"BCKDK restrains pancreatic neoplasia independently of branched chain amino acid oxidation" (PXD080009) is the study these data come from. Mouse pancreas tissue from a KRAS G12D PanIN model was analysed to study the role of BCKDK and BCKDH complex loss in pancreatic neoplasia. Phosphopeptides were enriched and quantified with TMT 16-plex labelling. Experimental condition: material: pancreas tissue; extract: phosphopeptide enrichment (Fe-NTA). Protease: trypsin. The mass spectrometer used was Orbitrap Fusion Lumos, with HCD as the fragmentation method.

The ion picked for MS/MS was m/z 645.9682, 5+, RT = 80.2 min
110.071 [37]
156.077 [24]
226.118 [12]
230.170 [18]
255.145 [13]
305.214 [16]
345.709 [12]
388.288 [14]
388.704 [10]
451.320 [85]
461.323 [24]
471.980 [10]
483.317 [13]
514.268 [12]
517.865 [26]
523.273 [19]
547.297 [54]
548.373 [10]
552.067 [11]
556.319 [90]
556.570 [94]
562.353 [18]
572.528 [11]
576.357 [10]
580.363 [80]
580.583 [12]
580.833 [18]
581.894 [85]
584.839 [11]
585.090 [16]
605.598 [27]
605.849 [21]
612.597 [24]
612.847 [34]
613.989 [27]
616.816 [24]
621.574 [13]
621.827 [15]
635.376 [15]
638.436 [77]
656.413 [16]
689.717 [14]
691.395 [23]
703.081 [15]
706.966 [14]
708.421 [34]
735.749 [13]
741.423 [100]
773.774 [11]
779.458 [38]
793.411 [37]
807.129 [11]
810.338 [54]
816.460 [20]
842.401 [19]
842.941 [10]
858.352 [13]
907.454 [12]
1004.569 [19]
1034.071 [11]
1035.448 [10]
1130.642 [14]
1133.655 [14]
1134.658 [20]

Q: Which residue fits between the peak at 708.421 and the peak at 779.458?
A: The gap is 71.037, which matches alanine (A), residue mass 71.037.

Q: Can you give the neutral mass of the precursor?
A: Computed: 3224.805 Da. Method: (m/z − 1.00728) × 5.

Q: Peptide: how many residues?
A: It has 20 residues.

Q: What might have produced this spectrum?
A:
#1 [TMTpro]-K[TMTpro]LALQLHPDRNPDDPQAQEK[TMTpro] 0.99

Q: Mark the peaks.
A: [(110.071, "imm. H"), (226.118, "internal PQ"), (305.214, "whole tag"), (345.709, "y3-18^2"), (451.320, "y1"), (461.323, "b3^2"), (517.865, "b4^2"), (562.353, "y2-18"), (580.363, "y2"), (581.894, "b5^2"), (638.436, "b6^2"), (691.395, "y3-17"), (703.081, "b13^3"), (706.966, "b7^2"), (708.421, "y3"), (741.423, "b14^3"), (773.774, "b15^3"), (779.458, "y4"), (816.460, "b16^3"), (907.454, "y13^2"), (1004.569, "y6")]

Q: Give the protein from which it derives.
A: DnaJ homolog subfamily B member 11 (Dnajb11, Q99KV1), residues 47 to 66.

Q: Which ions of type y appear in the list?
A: y1, y2, y3, y4, y6 and y13.

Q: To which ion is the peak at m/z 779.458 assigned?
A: m/z 779.458 represents y4, namely the last 4 residues (AQEK), charge 1+.